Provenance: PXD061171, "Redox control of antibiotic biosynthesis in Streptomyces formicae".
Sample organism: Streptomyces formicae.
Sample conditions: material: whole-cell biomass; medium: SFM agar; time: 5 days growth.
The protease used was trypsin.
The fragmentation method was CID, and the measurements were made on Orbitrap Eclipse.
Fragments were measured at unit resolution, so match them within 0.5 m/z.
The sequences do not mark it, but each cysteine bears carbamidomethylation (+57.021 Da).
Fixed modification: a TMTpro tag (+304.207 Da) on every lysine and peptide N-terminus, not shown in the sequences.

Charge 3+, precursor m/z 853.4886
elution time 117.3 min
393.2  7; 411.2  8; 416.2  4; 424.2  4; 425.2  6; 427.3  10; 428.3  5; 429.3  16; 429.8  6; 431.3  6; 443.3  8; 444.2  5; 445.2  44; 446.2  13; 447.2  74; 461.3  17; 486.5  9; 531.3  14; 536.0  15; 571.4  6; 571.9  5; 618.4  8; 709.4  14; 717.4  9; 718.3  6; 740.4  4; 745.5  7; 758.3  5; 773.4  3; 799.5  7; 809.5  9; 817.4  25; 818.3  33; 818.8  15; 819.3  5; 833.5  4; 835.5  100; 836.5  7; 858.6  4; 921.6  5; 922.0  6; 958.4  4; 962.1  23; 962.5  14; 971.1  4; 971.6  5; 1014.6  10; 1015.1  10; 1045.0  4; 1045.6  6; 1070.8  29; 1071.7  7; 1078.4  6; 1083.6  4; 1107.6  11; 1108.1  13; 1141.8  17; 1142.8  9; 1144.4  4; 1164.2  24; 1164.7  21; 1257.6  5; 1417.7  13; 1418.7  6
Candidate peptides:
  VLDILLVAPELEMTVSDALGR	0.99
Mods: only the fixed ones; Calculated mass: 2557.4362 Da; Precursor mass error: +3.0 ppm; Intensity explained: 36%; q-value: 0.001; Protein: Uncharacterized protein (KY5_3641c, A0A291QAE1)
Fragment annotation:
416.2 → y4
486.5 → b6++
531.3 → y5
536.0 → b7++
618.4 → y6
709.4 → y13++
717.4 → y7
718.3 → y7 13C
745.5 → b4
818.3 → y8
858.6 → b5
921.6 → b14++
962.1 → b15-H2O++
971.1 → b15++
971.6 → b6
1014.6 → b16++
1070.8 → b7
1071.7 → b7 13C
1107.6 → b18++
1141.8 → b8
1142.8 → b8 13C
1164.2 → b19++
1417.7 → y13
1418.7 → y13 13C